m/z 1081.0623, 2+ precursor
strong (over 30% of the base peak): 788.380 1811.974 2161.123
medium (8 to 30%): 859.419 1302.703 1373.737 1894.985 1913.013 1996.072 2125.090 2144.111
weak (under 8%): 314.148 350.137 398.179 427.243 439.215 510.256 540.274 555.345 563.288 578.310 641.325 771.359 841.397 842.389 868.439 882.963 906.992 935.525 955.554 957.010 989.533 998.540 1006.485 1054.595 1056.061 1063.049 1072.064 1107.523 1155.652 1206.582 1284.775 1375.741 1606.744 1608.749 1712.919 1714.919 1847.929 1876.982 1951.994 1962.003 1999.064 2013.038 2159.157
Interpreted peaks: 788.38 y7, 859.42 y8, 1006.49 y9, 1107.52 y10, 1206.58 y11, 1847.93 y17, 555.35 b5, 1054.60 b10, 1155.65 b11, 1302.70 b12, 1373.74 b13, 1712.92 b16, 1811.97 b17, 1913.01 b18, 957.01 b18++, 771.36 y7-NH3, 841.40 y8-H2O, 842.39 y8-NH3, 1894.99 b18-H2O, 1996.07 b19-H2O, 998.54 b19-H2O++, 1072.06 prec-H2O++, 2161.12 prec, 540.27 internal PQNVT, 641.33 internal PQNVTT
Proposed sequence: [+42.0106]-TGIIKPGM[+15.9949]VVTFAPQNVTTE (prob. 0.80); else something else (prob. 0.20)
Observed mass: 2160.110 Da

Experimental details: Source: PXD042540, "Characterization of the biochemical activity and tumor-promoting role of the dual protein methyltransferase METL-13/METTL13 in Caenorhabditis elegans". Organism(s): Caenorhabditis elegans. enzyme=Glu-C.